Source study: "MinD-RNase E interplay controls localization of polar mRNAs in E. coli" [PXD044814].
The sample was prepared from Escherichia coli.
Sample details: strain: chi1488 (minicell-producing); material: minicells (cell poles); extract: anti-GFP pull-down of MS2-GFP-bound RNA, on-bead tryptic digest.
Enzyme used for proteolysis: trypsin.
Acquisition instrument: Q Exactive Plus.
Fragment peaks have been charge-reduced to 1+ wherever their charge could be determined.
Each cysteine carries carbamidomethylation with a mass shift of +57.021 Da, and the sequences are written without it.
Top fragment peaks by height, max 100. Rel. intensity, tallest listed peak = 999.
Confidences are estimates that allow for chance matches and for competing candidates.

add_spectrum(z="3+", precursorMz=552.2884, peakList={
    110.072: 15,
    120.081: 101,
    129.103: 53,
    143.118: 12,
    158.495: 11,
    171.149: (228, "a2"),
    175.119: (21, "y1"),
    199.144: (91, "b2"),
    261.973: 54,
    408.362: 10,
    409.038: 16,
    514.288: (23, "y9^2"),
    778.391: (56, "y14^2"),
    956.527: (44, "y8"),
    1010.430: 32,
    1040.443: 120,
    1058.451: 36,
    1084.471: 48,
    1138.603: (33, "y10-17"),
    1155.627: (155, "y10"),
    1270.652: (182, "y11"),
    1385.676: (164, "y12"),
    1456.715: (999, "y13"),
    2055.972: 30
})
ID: VVADDQAPAEQSLRR, probability 0.99
Formula: C68H115N23O25
Explained intensity: 79%
Backbone bonds with an ion: 8 of 14
Source protein: D-serine/D-alanine/glycine transporter (cycA, P0AAE1)
Neutral mass: 1653.843 Da